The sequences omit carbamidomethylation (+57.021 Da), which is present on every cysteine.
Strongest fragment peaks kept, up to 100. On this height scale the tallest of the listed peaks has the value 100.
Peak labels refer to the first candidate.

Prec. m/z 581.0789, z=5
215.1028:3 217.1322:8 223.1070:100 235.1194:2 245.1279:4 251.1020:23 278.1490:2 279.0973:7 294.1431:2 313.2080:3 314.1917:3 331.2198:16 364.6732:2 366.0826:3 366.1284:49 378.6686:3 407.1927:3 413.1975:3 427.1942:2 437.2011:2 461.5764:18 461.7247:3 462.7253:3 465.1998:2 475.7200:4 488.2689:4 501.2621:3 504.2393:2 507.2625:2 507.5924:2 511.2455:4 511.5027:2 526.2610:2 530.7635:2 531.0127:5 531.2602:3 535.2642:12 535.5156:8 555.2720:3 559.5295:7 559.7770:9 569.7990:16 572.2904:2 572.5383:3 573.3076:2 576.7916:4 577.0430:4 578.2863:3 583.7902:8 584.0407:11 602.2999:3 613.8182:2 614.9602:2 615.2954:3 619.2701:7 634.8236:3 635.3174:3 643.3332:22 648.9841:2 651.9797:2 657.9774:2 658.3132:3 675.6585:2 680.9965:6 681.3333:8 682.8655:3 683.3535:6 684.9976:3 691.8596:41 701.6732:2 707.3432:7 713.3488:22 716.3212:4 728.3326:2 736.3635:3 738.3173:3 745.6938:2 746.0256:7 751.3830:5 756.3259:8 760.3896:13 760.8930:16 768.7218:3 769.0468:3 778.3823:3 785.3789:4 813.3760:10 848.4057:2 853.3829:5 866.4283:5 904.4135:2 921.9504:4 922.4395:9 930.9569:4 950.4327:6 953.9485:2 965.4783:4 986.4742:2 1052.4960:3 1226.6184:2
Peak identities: none made
Interpretation: no confident match

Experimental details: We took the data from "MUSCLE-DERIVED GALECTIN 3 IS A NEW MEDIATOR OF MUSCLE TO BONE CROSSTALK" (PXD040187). Taxon: Mus musculus. Enzyme used for proteolysis: trypsin. For these measurements the instrument was Q Exactive.